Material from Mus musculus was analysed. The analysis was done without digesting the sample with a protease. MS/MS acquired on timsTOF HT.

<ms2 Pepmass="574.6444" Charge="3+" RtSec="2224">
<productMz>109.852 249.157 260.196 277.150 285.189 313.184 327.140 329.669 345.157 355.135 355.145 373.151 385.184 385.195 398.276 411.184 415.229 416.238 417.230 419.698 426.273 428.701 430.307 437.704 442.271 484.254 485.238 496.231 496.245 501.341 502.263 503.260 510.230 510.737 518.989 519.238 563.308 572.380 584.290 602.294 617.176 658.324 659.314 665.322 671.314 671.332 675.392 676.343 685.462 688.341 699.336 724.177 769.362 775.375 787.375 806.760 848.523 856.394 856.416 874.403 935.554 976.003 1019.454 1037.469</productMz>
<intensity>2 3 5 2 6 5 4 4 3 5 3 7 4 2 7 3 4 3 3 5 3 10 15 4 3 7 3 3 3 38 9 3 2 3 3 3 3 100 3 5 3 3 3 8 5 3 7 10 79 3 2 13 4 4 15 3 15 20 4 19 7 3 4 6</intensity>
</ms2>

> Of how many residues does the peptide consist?
Residue count: 16.

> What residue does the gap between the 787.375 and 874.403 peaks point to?
The spacing of 87.028 matches serine (S), whose residue mass is 87.032.

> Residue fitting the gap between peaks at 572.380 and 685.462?
Subtraction gives 113.082, which matches the residue mass of leucine or isoleucine (L/I) (113.084).

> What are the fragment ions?
260.196: y2
345.157: a3
355.145: b3-H2O
373.151: b3
385.184: b7-H2O(2+)
415.229: internal KTGQ
428.701: b8-H2O(2+)
430.307: y4
437.704: b8(2+)
501.341: y5
503.260: internal SWKT
510.230: b9-H2O(2+)
519.238: b9(2+)
572.380: y6
584.290: b5-H2O
602.294: b5
659.314: b6
675.392: y13(2+)
685.462: y7
769.362: b7-H2O
787.375: b7
848.523: y8
856.394: b8-H2O
874.403: b8
935.554: y9
1019.454: b9-H2O
1037.469: b9

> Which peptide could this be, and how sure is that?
{"(ac)-GSWKTGQSYLAAGLLK": "near certain"}

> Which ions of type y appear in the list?
y2, y4, y5, y6, y7, y8, y9 and y13.

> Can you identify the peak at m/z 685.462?
The peak at m/z 685.462 is assigned to y7, which represents the last 7 residues (LAAGLLK), charge 1+.

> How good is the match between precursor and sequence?
A theoretical m/z of 574.6456 puts the error at -2.0 ppm.